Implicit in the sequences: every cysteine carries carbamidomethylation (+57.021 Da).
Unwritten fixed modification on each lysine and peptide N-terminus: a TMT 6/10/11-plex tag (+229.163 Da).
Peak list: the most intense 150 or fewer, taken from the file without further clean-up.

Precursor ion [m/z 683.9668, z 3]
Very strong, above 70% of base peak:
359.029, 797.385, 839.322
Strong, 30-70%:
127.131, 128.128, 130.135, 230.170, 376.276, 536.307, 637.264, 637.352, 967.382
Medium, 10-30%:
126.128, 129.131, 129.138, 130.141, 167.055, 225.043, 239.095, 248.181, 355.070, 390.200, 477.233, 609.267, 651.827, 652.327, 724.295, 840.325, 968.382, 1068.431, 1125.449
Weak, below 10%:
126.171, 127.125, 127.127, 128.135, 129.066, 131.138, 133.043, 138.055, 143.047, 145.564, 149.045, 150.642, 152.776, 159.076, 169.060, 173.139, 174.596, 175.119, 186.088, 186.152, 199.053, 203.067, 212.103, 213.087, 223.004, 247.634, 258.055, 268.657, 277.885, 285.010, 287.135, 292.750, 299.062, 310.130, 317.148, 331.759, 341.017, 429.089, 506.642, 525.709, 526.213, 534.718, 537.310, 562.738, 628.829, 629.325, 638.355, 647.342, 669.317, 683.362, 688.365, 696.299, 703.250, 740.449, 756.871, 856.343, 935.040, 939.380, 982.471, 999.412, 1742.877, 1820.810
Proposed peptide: CSCSDQTGQCTCK (0.99)
Chemical formula: C72[13C]8H134N22[15N]2O30S4; Theoretical neutral mass: 2048.8790 Da; Error: -0.2 ppm; Intensity explained: 67%; Stretches of unproven order: none
Interpreted peaks: y1 at 376.276 | y2 at 536.307 | y2++ at 268.657 | y3 at 637.352 | y4 at 797.385 | y6 at 982.471 | b1 at 390.200 | b2 at 477.233 | b3 at 637.264 | b4 at 724.295 | b5 at 839.322 | b6 at 967.382 | b7 at 1068.431 | b8 at 1125.449 | a3 at 609.267 | a4 at 696.299 | a6 at 939.380 | internal TG at 159.076 | internal GQ at 186.088 | internal SD at 203.067 | internal QTG at 287.135 | imm(C(cam)) at 133.043 | cleaved tag at 230.170 | reporter ion at 126.128 | reporter ion at 127.125 | reporter ion at 127.127 | reporter ion at 127.131 | reporter ion at 128.128 | reporter ion at 128.135 | reporter ion at 129.131 | reporter ion at 129.138 | reporter ion at 130.135 | reporter ion at 130.141 | reporter ion at 131.138 | y2 isotope at 537.310 | y3 isotope at 638.355 | b5 isotope at 840.325 | b6 isotope at 968.382

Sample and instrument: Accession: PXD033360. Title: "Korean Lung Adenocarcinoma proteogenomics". The sample was obtained from Homo sapiens. Recorded for this sample: material: lung tissue; clinical group: never-smoker lung adenocarcinoma without EGFR or ALK alteration; extract: tryptic peptides, high-pH reversed-phase fraction, global proteome; fraction: 3. Enzyme used for proteolysis: trypsin. MS instrument: Q Exactive | fragmentation: HCD.